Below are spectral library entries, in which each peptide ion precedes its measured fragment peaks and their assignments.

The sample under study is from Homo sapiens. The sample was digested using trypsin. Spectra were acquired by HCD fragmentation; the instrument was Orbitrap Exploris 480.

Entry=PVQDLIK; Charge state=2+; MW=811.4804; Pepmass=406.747
129.102,31 y1-H2O
130.086,34 y1-NH3
147.113,52 y1
169.134,100 a2
197.129,23 b2
226.082,2
228.134,5 int(VQ)
229.119,4 int(DL)
244.093,16 int(QD)
260.197,15 y2
263.156,2
325.188,12 b3
339.167,5
340.150,3
343.161,20 int(VQD)
357.177,30 int(QDL)
373.281,14 y3
440.214,49 b4
456.246,13 int(VQDL)
488.309,14 y4
525.304,14 a5
553.299,19 b5
598.357,11 y5-H2O
599.341,19 y5-NH3
616.367,42 y5
638.391,1 a6
666.381,1 b6
715.436,60 y6
//
Probability: 0.99

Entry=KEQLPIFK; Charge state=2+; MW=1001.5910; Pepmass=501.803
120.081,58 Imm-F
129.102,100 y1-H2O
130.086,32 y1-NH3
136.076,12
147.113,52 y1
183.149,13 int(LP-CO)
211.144,10 int(LP)
240.134,12 b2-H2O
258.109,6 int(EQ)
258.145,6 b2
276.171,8 y2-H2O
294.181,45 y2
353.183,4 int(EQL-H2O)
358.212,8 a3
369.177,7 b3-NH3
371.192,5 int(EQL)
386.210,4
396.706,3
407.266,5 y3
428.704,4
471.293,5 a4
482.260,9 b4-NH3
493.290,11 parent-NH3^2+
499.288,23 b4
504.318,47 y4
596.340,8 b5
617.403,10 y5
681.430,10 a6
692.399,4 b6-NH3
695.352,12
709.425,22 b6
727.449,4
728.438,9 y6-NH3
745.461,14 y6
759.348,6
828.496,2 a7
856.492,9 b7
874.504,27 y7
884.482,2
//
Probability: 0.99

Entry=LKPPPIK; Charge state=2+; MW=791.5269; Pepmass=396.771
126.055,4
129.102,100 y1-H2O
130.086,4 y1-NH3
147.113,7 y1
195.113,4 int(PP)
211.144,2 int(PI)
225.160,2 b2-NH3
242.186,6 b2
260.197,1 y2
276.181,9 y5^2+
308.197,1 int(PPI)
326.207,3
357.249,9 y3
377.255,1
405.249,3 int(PPPI)
423.259,2
436.292,2 b4
454.302,28 y4
533.344,3 b5
551.355,47 y5
//
Probability: 0.99

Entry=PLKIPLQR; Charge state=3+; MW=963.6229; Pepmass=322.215
129.102,94
175.119,27 y1
183.149,32 a2
197.165,8
199.181,5
211.144,15 b2
212.668,34
242.186,26 int(LK)
257.161,26 y4^2+
261.194,15
286.151,14 y2-NH3
303.177,50 y2
339.239,12 b3
355.270,15 int(LKI)
416.261,47 y3
436.292,5
452.323,18 b4
496.288,8 y4-NH3
506.359,1
513.314,100 y4
527.828,1
531.351,5
609.372,1 y5-NH3
626.399,27 y5
686.130,1
754.496,3 y6
//
Probability: 0.99